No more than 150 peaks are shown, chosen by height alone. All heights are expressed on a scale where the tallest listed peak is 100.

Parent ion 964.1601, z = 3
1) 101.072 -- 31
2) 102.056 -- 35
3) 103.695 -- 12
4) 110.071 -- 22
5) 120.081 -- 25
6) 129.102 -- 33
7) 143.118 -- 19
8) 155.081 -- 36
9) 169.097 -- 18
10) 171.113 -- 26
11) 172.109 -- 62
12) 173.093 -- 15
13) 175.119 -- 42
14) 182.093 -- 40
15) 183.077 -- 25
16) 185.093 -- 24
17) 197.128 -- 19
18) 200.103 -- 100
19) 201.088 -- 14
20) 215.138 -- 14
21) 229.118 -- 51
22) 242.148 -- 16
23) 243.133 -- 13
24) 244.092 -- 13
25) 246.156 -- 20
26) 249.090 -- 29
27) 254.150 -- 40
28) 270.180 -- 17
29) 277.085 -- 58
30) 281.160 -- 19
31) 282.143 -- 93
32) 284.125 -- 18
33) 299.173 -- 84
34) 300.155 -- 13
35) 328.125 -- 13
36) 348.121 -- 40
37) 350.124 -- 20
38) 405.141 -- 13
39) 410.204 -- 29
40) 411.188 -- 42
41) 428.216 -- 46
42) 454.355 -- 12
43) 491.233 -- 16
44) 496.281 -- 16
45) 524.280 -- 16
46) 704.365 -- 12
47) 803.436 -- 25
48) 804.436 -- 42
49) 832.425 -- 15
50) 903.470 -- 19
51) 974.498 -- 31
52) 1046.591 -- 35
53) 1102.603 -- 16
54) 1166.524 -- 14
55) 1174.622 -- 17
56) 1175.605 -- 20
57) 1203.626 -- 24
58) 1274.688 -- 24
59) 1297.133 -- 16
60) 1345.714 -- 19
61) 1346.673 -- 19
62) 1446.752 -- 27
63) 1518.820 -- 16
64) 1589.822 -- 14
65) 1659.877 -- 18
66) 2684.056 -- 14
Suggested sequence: QAVEIAETNFQAAATAATKAAQQASATAR (0.99)
PTMs: none | Precursor mass error: +0.1 ppm | Intensity explained: 63% | Bond coverage: 16 of 28 | Order not shown by the fragments: Q1-A2, A6-Q11, Q23-T27
Peak annotations: 175.119 y1 | 246.156 y2 | 704.365 y7 | 832.425 y8 | 903.470 y9 | 974.498 y10 | 1102.603 y11 | 1203.626 y12 | 1274.688 y13 | 1345.714 y14 | 1446.752 y15 | 1659.877 y18 | 1175.605 y24²⁺ | 200.103 b2 | 299.173 b3 | 428.216 b4 | 182.093 b2-H2O | 183.077 b2-NH3 | 281.160 b3-H2O | 282.143 b3-NH3 | 410.204 b4-H2O | 411.188 b4-NH3 | 524.280 b5-NH3 | 101.072 a1 | 172.109 a2 | 143.118 AV-CO internal | 155.081 AT-H2O internal | 171.113 AV internal | 173.093 AT internal | 201.088 AE internal | 215.138 EI-CO internal | 229.118 VE internal | 243.133 EI internal | 300.155 AVE internal | 102.056 Imm-E | 120.081 Imm-F

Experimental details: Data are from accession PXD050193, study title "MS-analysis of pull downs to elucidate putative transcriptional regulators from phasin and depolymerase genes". The sample material stems from Cupriavidus necator H16. Sample details: strain: Re2058/pCB113 (derived from H16); material: promoter pull-down eluate from crude protein extract; medium: mineral salts medium with canola oil and urea; treatment: promoter DNA pull-down. The digestion used trypsin. Recorded on Q Exactive HF. The peak lists were processed by MaxQuant, which moves fragments of known charge to their 1+ m/z.